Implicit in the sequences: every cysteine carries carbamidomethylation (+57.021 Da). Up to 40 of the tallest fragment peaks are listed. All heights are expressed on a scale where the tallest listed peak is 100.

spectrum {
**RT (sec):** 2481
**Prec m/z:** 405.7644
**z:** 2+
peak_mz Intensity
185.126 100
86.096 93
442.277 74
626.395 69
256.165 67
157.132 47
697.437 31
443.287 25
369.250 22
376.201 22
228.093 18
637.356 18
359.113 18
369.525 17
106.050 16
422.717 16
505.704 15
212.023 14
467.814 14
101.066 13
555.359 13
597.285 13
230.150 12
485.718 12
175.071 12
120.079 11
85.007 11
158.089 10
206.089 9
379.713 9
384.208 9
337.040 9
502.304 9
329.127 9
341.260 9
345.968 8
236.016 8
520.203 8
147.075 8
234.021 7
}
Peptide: LAAIPVAR - very likely
PTMs: none
Formula: C37H67N11O9
Theoretical neutral mass: 809.5123 Da
Precursor error: +2.4 ppm
Order not shown by the fragments: P5-R8
Ions assigned:
b(2)	185.126
L/I immonium	86.096
y(4)	442.277
y(6)	626.395
b(3)	256.165
a(2)	157.132
y(7)	697.437
b(4)	369.250
y(5)	555.359

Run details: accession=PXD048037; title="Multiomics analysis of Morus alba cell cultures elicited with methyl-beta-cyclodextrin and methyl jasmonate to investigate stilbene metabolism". This one is from Morus alba. Recorded for this sample: material: suspension culture cells; extract: total protein, phenol extraction, tryptic digest. The peptides result from digestion with trypsin. Instrument: 6550 iFunnel Q-TOF LC/MS, CID.